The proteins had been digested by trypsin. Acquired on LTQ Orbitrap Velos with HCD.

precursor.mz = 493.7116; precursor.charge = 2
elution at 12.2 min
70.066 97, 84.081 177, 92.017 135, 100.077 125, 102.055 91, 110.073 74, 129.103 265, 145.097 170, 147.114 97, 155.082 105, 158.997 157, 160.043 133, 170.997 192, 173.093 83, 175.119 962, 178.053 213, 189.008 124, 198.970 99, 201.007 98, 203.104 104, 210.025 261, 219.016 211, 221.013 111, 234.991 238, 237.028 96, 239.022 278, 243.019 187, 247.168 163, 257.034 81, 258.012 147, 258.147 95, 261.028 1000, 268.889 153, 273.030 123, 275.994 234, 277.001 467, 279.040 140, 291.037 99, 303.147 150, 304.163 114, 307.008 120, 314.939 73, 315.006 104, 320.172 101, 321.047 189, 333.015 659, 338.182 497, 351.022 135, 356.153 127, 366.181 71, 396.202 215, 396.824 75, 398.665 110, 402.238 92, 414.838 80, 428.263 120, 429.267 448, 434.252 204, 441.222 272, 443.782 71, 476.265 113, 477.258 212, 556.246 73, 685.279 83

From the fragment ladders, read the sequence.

The precursor ion (m/z 493.7116, charge 2+) has a neutral mass of 985.409 Da.

y series (read from the C-terminus; start 19.018, water plus a proton):
y1 175.119: +156.101 = R
y2 304.163: +129.044 = E
y3 441.222: +137.059 = H
y4 556.246: +115.024 = D
y5 685.279: +129.033 = E
Interval from the last y ion to the full peptide (MH+): 301.14 = a gap, not read here

Together the steps give [301.14]EDHER, with each open stretch written as its mass.

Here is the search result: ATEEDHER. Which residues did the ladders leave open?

301.14 = ATE (calculated 301.127)
Calculated mass 985.410 Da; observed 985.409 Da.

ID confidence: high, 99%
Marked peaks:
- y1, 175.119
- y2, 304.163
- y3, 441.222
- y4, 556.246
- y5, 685.279
- b2, 173.093
- y6-H2O++, 398.665
- b2-H2O, 155.082
- a2, 145.097
- imm(E), 102.055
- imm(H), 110.073